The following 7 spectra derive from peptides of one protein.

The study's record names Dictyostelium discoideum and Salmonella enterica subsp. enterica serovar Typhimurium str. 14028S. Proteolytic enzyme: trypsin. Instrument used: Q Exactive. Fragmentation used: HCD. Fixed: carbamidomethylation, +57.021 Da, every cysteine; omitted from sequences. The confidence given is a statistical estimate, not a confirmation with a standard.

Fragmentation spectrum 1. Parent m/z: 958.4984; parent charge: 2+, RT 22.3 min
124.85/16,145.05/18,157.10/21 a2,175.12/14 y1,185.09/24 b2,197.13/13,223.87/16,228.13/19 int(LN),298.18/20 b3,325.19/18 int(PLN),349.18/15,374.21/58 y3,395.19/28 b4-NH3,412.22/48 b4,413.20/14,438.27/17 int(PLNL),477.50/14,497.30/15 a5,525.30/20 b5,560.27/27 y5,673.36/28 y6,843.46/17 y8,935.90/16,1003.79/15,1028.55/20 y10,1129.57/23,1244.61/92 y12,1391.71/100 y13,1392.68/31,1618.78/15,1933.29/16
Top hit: SPLNLFDTANGLIADAQR, probability 0.99

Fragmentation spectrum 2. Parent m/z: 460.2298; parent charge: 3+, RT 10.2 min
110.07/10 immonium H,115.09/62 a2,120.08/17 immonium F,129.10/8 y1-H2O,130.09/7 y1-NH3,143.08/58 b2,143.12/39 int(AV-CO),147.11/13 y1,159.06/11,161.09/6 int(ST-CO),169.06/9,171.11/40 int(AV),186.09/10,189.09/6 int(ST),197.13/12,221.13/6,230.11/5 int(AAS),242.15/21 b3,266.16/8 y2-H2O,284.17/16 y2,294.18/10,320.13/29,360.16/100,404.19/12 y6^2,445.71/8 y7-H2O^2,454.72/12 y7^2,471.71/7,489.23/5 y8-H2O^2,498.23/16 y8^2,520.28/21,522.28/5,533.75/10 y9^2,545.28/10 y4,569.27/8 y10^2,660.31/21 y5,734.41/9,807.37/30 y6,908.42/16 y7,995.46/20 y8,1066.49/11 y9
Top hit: AAVAASTFDNFHK, probability 0.99

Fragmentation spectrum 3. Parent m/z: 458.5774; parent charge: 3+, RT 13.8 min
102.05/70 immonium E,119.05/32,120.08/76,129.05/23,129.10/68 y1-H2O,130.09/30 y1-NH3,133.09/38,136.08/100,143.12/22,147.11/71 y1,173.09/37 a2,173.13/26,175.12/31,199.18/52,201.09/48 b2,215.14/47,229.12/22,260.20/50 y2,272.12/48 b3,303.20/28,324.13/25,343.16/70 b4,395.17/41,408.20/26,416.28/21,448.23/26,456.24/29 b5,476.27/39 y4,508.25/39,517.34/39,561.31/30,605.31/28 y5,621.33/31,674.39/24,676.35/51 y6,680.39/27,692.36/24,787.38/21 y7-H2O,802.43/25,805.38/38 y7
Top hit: AEAAIIEAESEIK, probability 0.99

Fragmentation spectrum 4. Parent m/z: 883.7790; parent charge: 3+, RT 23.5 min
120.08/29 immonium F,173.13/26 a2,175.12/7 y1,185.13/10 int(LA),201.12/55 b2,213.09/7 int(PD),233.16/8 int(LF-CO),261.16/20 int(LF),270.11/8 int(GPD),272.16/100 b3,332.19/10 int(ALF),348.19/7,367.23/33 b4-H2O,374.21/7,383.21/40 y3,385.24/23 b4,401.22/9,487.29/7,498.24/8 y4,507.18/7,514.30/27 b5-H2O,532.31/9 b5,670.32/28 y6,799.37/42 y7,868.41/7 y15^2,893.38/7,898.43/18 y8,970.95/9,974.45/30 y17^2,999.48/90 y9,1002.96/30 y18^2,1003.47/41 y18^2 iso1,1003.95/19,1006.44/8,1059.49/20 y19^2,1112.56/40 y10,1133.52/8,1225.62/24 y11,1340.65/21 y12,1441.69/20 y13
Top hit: SLALFLGPDFM[+15.9949]TDLITVETADHAR, probability 0.99

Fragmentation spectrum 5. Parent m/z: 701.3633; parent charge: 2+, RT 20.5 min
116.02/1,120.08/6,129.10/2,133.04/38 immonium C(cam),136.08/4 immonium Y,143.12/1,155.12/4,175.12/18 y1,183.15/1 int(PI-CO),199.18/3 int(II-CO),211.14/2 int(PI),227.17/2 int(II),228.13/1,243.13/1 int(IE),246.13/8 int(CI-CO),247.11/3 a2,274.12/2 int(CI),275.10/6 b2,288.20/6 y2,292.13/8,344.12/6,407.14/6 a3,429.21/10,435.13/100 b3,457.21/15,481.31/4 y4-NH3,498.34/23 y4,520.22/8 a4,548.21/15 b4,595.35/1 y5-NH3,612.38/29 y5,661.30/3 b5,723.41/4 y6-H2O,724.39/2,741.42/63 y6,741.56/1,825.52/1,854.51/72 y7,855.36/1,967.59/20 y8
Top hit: [-17.0265]-QYCIIENPIIR, probability 0.99

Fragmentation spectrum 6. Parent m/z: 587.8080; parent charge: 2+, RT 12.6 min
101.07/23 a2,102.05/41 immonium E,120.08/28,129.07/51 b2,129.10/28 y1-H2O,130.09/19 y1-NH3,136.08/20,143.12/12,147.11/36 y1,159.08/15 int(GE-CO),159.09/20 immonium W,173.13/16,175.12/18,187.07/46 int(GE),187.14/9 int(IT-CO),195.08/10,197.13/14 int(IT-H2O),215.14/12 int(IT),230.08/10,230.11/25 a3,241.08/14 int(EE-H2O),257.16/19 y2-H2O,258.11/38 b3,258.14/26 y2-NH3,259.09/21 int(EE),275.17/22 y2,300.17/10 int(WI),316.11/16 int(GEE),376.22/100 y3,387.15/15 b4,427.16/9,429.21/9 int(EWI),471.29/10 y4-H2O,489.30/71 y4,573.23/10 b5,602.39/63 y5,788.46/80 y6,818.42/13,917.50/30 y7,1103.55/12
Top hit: AGEEWIITQK, probability 0.99

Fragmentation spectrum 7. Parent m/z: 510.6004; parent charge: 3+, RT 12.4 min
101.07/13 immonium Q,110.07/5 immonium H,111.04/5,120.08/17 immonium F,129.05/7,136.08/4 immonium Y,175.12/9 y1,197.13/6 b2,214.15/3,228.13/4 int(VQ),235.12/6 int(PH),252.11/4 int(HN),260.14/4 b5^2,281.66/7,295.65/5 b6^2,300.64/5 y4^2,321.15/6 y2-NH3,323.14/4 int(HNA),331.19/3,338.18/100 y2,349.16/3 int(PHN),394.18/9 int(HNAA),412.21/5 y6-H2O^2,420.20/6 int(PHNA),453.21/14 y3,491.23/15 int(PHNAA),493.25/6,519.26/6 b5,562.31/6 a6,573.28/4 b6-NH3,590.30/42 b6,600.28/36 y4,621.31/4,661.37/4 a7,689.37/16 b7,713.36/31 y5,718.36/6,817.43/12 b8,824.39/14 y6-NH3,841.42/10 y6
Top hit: VPHNAAVQIFDYR, probability 0.99

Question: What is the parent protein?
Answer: Major vault protein beta (mvpB, P54659, Dictyostelium discoideum).

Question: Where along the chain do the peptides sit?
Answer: QYCIIENPIIR (61-71), AGEEWIITQK (253-262), VPHNAAVQIFDYR (463-475), SLALFLGPDFMTDLITVETADHAR (514-537), AAVAASTFDNFHK (578-590), AEAAIIEAESEIK (716-728), SPLNLFDTANGLIADAQR (823-840).

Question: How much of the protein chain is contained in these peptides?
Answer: Coverage 12% (102/846 residues).